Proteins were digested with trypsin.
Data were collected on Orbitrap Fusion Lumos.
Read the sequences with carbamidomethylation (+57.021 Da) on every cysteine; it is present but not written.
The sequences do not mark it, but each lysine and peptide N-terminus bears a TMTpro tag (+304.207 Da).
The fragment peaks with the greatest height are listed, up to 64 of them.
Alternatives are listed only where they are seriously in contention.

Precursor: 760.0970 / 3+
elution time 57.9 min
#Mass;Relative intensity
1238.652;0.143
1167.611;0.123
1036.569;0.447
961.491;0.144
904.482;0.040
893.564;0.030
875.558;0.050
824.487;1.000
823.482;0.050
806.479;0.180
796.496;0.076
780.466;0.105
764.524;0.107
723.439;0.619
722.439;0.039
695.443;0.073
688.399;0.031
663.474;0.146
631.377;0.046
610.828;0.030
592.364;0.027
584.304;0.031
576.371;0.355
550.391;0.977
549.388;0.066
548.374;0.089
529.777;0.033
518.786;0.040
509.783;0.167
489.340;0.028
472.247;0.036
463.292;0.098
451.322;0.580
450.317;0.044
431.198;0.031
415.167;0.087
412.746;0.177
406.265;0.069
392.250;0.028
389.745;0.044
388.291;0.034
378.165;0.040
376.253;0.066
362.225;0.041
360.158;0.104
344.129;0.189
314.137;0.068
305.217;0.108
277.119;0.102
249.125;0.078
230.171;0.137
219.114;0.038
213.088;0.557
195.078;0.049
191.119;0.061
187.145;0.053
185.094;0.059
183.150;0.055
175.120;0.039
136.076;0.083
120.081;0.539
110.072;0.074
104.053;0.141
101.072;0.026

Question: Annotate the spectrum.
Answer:
m/z 104.053: imm. M
m/z 120.081: imm. F
m/z 185.094: internal PD-CO
m/z 191.119: internal AF-CO
m/z 213.088: internal PD
m/z 219.114: internal AF
m/z 249.125: internal FT
m/z 277.119: internal FE
m/z 305.217: tag ion
m/z 314.137: internal TPD
m/z 344.129: internal PDM
m/z 360.158: internal FET-H2O
m/z 378.165: internal FET
m/z 406.265: b1+
m/z 415.167: internal PDMA
m/z 451.322: y1+
m/z 548.374: a3+
m/z 550.391: y2+
m/z 576.371: b3+
m/z 663.474: y3+
m/z 695.443: a4+
m/z 723.439: b4+
m/z 764.524: y4+
m/z 796.496: a5+
m/z 806.479: b5-H2O+
m/z 824.487: b5+
m/z 875.558: y5-H2O+
m/z 893.564: y5+
m/z 1036.569: b7+
m/z 1167.611: b8+
m/z 1238.652: b9+

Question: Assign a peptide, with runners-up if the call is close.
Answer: TGLFTPDMAFETIVK
Confidence in the match: 0.99

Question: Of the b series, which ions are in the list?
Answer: b1, b3, b4, b5, b7, b8 and b9.

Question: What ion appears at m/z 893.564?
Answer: The peak at m/z 893.564 comes from y5+, that is, the last 5 residues (ETIVK), charge 1+.

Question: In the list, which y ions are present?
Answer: y1, y2, y3, y4 and y5.